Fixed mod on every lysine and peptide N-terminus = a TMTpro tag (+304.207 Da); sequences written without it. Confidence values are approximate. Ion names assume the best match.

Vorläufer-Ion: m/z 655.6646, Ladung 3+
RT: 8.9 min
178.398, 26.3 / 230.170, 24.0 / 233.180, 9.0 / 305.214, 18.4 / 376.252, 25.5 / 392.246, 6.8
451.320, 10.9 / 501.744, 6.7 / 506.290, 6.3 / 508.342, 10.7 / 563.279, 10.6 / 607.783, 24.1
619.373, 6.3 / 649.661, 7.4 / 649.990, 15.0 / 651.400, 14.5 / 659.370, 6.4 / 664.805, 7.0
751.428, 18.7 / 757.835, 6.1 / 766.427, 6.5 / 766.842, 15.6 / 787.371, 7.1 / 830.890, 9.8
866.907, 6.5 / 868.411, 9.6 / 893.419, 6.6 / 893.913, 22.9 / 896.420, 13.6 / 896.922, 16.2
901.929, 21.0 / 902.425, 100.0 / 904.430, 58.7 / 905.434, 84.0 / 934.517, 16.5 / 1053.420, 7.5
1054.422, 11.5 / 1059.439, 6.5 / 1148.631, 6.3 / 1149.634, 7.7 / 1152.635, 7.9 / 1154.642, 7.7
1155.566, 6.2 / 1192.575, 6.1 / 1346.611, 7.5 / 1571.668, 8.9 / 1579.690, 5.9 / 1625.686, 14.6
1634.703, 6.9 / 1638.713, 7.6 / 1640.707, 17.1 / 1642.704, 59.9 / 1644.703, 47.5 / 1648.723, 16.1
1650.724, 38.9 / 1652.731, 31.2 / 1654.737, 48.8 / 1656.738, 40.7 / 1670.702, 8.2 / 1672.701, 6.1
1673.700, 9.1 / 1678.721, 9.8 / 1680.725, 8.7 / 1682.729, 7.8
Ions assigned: y1 at 451.320; y2 at 508.342; y4 at 751.428; y6^2+ at 501.744; y9 at 1346.611; y11^2+ at 787.371; b1 at 392.246; b2 at 506.290; b3 at 619.373; y9-18^2+ at 664.805; prec-18^3+ at 649.661; prec-17^3+ at 649.990; tag ion at 305.214
Potential peptides:
1. SNLSQENDNEGK with a sodium ion in place of a proton (+21.982 Da); the site is not settled (confidence 40%)
Neutral mass: 1963.972 Da

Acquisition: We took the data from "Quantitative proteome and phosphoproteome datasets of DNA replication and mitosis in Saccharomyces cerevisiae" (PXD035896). Derived from Saccharomyces cerevisiae. Conditions of this sample: strain: W303; material: cells; genotype: wild type; medium: YEPD (yeast extract, peptone, glucose); method: TMT isobaric labelling. Digest: trypsin. Method used for fragmentation: HCD.